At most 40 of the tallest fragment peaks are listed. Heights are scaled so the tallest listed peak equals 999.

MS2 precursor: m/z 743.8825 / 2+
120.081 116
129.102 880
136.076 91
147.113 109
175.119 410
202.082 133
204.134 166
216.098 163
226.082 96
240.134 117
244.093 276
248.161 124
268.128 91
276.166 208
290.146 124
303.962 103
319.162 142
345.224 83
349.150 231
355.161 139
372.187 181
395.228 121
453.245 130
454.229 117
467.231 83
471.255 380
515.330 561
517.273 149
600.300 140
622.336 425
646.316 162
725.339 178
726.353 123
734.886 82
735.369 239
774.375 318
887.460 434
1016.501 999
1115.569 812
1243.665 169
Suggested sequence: NEKVELQELNDR
ID confidence: 99%
Monoisotopic mass: 1485.7423 Da
Observed mass: 1485.750 Da
Cleavage: one end was not made by the enzyme
Assignments: y1 = 175.119; a2 = 216.098; b2-H2O = 226.082; b2 = 244.093; y2 = 290.146; b3-NH3 = 355.161; b3 = 372.187; b4-H2O = 453.245; b4-NH3 = 454.229; b4 = 471.255; y4 = 517.273; b5 = 600.300; y10++ = 622.336; y5 = 646.316; p-NH3++ = 735.369; y6 = 774.375; y7 = 887.460; y8 = 1016.501; y9 = 1115.569; y10 = 1243.665

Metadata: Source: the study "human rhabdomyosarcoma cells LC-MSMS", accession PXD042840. Source organism: Homo sapiens. Experimental condition: strain: RD cell line; EV-A71 strain H; material: cells; medium: DMEM with 2% FBS; treatment: EV-A71 infection + vehicle (PBS); dose: MOI 0.01; time: 24 h. Digestion: trypsin. Peptides were fragmented with HCD and the spectra were recorded on Q Exactive HF.